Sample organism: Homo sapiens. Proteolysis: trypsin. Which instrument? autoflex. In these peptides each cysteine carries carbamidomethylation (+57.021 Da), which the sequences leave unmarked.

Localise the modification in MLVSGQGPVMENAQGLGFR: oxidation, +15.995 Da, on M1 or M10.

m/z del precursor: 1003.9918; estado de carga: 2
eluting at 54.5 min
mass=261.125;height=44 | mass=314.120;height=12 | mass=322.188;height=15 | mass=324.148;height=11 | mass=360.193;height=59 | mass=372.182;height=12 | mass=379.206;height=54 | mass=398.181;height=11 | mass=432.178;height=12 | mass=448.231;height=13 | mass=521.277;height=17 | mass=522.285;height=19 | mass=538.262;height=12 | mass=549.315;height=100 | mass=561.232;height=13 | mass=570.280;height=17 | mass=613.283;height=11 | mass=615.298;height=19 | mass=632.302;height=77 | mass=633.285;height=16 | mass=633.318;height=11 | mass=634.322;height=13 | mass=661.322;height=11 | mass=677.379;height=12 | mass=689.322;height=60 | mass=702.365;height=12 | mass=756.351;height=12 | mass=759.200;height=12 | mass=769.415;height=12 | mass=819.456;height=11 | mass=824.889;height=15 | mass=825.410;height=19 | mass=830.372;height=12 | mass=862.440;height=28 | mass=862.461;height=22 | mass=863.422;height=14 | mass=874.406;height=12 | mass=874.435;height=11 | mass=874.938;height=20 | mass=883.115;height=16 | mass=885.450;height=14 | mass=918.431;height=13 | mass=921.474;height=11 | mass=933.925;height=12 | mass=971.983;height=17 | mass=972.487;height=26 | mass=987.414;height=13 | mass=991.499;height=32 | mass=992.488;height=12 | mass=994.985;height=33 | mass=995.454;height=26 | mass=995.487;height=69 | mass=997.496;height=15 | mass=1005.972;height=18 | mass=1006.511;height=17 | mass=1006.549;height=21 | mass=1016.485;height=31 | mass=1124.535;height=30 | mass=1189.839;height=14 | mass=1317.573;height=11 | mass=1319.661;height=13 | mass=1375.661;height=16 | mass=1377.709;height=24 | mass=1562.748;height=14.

The site is M1, and the peptide is written M(ox)LVSGQGPVMENAQGLGFR. Placement on M1 fits b3 at 360.193, b6 at 632.302 and b7 at 689.322; placement on M10 does not.

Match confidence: near certain
Ion assignments: {"322.188": "y2", "379.206": "y3", "549.315": "y5", "677.379": "y6", "862.461": "y8", "991.499": "y9", "1375.661": "y13", "261.125": "b2", "360.193": "b3", "632.302": "b6", "689.322": "b7", "885.450": "b9", "1016.485": "b10", "921.474": "y18-H2O++", "971.983": "parent-CH4SO++", "994.985": "parent-H2O++", "995.487": "parent-NH3++", "972.487": "parent-CH4SO++ 13C"}